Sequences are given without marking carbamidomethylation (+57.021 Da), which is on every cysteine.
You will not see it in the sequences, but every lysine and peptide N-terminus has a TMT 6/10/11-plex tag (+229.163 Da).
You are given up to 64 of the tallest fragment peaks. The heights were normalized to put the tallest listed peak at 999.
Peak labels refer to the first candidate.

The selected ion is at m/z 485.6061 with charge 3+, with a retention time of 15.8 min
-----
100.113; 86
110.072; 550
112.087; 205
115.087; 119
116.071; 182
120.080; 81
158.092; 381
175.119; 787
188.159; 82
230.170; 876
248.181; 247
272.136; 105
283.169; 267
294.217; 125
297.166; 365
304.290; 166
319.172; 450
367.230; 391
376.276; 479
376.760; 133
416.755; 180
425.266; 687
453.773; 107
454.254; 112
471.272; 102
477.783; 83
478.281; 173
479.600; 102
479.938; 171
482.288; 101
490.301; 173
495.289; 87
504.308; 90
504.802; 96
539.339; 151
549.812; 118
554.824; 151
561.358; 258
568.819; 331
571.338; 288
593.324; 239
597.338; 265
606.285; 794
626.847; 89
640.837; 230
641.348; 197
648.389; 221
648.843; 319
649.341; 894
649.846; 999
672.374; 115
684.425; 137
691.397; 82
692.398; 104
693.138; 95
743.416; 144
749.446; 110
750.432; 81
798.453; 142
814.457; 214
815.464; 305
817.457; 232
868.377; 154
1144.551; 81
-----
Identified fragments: 112.09: imm. R-NH3; 120.08: imm. F; 158.09: y1-NH3; 175.12: y1; 230.17: whole tag; 294.22: b1++; 319.17: y3; 416.76: b3-NH3++; 425.27: b3++; 453.77: b4++; 479.60: prec-H2O+++; 479.94: prec-NH3+++; 495.29: b5-H2O++; 504.31: b5++; 568.82: b6++; 597.34: b7++; 606.29: y6; 640.84: b8++; 868.38: y8
Best hit: KFDGTEGSR - firm, 99%
Molecular formula: C57[13C]8H105N15[15N]2O20 | Matched intensity: 38% | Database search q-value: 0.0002

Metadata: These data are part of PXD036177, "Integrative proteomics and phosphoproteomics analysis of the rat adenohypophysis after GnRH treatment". The sample analysed here came from Rattus norvegicus. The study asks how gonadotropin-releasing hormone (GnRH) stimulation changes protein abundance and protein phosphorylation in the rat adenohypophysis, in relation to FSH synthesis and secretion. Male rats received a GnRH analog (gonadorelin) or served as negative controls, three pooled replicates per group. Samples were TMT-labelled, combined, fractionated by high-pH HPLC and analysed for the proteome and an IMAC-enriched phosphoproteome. Sample details: material: adenohypophysis; multiplexed conditions: negative control and GnRH (gonadorelin) treated. Proteins were subjected to digestion with trypsin. The peptide ions were fragmented by HCD; the mass spectrometer was Q Exactive HF.